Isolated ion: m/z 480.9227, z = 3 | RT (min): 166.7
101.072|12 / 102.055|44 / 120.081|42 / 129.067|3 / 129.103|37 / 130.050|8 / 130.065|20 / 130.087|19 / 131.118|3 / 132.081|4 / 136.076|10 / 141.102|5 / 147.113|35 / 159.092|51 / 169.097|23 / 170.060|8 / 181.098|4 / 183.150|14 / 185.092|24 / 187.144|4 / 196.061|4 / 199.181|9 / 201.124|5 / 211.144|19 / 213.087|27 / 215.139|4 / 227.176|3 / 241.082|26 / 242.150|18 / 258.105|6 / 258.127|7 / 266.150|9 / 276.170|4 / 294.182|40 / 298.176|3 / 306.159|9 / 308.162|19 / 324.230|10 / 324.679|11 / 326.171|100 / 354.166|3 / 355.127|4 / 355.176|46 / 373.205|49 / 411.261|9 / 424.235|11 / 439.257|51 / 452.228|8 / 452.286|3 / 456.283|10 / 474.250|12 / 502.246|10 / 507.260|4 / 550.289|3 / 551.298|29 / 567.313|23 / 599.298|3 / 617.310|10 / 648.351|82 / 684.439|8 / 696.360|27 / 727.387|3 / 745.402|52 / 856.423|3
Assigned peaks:
Q immonium 101.072
E immonium 102.055
F immonium 120.081
y1-H2O 129.103
y1-NH3 130.087
internal PA-CO 141.102
y1 147.113
W immonium 159.092
internal PA 169.097
internal PL-CO 183.150
a2 185.092
internal LL-CO 199.181
internal PL 211.144
b2 213.087
internal LL 227.176
internal LQ 242.150
internal PPA 266.150
y2-H2O 276.170
y2 294.182
a3 298.176
b3-H2O 308.162
internal PLL 324.230
y5^2+ 324.679
b3 326.171
internal PAW 355.176
y6^2+ 373.205
a4 411.261
b4 439.257
internal PPAW 452.228
internal PLLQ 452.286
internal PAWF 502.246
b5-NH3 550.289
y4 551.298
b5 567.313
internal PPAWF 599.298
y5 648.351
b6 696.360
y6 745.402
Putative peptide: DPLLQEPPAWFK (prob. 99%)
Molecular formula: C70H101N15O18
From protein: Sigma intracellular receptor 2 (TMEM97, Q5BJF2)
Position in protein: 56-67
Species: Homo sapiens
Observed mass: 1439.746 Da

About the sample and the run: The sample was obtained from Homo sapiens. Conditions of this sample: method: Q Exactive, LC-MS/MS. The sample was digested using trypsin. Ion dissociation was performed by HCD.